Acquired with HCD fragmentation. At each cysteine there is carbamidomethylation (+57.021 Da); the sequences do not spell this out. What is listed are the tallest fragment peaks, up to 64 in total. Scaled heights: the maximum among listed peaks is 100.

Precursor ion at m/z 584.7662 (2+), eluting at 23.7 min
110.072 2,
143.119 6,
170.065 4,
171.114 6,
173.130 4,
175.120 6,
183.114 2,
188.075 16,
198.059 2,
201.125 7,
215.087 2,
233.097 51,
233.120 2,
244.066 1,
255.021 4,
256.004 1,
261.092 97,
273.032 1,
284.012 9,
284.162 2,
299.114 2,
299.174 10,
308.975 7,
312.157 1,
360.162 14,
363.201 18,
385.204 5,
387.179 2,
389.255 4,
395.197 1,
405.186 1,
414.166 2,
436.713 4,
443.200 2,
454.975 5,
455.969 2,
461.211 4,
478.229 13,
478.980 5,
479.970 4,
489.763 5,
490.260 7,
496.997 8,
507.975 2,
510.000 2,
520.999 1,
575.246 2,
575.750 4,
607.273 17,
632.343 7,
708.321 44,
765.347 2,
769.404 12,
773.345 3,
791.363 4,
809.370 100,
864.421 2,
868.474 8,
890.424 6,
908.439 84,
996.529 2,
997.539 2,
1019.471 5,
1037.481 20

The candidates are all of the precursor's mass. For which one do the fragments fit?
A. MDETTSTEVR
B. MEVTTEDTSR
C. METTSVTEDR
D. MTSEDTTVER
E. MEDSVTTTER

MEVTTEDTSR (B). Matched b and y ions: 2 for A, 12 for B, 4 for C, 3 for D and 4 for E.

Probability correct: 0.99
Peak assignments:
mz,ion
175.120,y1
363.201,y3
478.229,y4
607.273,y5
708.321,y6
809.370,y7
405.186,y7^2
908.439,y8
1037.481,y9
261.092,b2
360.162,b3
461.211,b4
791.363,y7-H2O
890.424,y8-H2O
1019.471,y9-H2O
443.200,b4-H2O
233.097,a2
173.130,int. VT-CO
183.114,int. VT-H2O
201.125,int. VT